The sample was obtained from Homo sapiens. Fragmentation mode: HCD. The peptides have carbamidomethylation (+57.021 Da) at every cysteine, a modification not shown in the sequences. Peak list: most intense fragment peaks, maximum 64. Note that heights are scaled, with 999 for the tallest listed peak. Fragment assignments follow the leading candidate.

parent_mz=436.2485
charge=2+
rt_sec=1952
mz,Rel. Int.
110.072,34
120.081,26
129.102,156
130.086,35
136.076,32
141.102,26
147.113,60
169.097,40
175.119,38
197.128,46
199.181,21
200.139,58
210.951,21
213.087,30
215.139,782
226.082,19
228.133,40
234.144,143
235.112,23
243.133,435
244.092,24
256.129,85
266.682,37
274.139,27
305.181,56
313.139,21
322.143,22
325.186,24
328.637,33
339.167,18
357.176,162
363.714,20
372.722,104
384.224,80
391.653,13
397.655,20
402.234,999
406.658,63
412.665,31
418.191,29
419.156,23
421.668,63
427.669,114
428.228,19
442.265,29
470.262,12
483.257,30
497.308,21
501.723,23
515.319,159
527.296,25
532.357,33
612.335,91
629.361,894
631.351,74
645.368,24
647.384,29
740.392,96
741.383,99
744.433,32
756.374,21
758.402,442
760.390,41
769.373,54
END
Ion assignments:
129.102,y1-H2O
130.086,y1-NH3
141.102,int PA-CO
147.113,y1
169.097,int PA
200.139,int NL-CO
215.139,a2
226.082,int EN-H2O
228.133,int NL
234.144,y2
243.133,b2
244.092,int EN
256.129,int PAS
305.181,y3
325.186,int NLP
339.167,b3-H2O
357.176,b3
384.224,y4-H2O
402.234,y4
442.265,a4
470.262,b4
497.308,y5-H2O
515.319,y5
612.335,y6-NH3
629.361,y6
740.392,y7-H2O
741.383,y7-NH3
758.402,y7
Candidate: LENLPASK (almost certain)
Mods: none
Formula: C38H66N10O13
Calculated monoisotopic mass: 870.4811 Da
Precursor mass error: +1.6 ppm
Share of listed intensity explained: 80%
Backbone bonds with an ion: 7 of 7
Species: Homo sapiens
Precursor neutral mass: 870.482 Da